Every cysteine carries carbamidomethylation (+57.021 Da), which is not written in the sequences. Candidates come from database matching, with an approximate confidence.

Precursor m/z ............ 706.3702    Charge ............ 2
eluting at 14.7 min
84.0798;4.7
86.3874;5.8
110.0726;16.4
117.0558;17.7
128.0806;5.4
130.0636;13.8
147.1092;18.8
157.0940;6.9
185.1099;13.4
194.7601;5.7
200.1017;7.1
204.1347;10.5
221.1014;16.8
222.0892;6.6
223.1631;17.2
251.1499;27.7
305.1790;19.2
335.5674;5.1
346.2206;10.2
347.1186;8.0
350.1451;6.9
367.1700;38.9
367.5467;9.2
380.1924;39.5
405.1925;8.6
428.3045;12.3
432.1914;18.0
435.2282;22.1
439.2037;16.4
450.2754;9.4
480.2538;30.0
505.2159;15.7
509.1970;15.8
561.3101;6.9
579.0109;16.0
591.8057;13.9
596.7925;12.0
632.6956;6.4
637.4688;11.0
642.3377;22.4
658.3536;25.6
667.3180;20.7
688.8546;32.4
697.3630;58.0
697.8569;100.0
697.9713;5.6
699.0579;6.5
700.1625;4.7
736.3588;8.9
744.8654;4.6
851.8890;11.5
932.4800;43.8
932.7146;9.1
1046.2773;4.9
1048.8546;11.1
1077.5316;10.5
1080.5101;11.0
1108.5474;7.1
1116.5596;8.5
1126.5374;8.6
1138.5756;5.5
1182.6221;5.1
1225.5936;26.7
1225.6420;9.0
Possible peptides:
1) QTHLPVTCGITGK - 99%
Mods: only the fixed ones | Elemental formula: C60H102N18O19S | Precursor mass error: -2.2 ppm | Intensity explained: 40% | Cleavages seen: 8 of 12 | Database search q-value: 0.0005 | Precursor neutral mass: 1410.726 Da
Identified fragments:
84.0798,imm(K-NH3)
110.0726,imm(H)
147.1092,y1
204.1347,y2
305.1790,y3
350.1451,b3-NH3
367.1700,b3
432.1914,internal TCGI
480.2538,b4
642.3377,y12(2+)
697.3630,parent-H2O(2+)
697.8569,parent-NH3(2+)
736.3588,y7
932.4800,y9
1182.6221,y11

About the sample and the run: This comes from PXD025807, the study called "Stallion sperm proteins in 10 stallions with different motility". Derived from Equus caballus. Recorded for this sample: material: spermatozoa; method: reversed-phase UHPLC, positive ESI, Q-TOF, auto MS/MS, label-free. Proteins were subjected to digestion with trypsin. Precursor fragmentation: CID.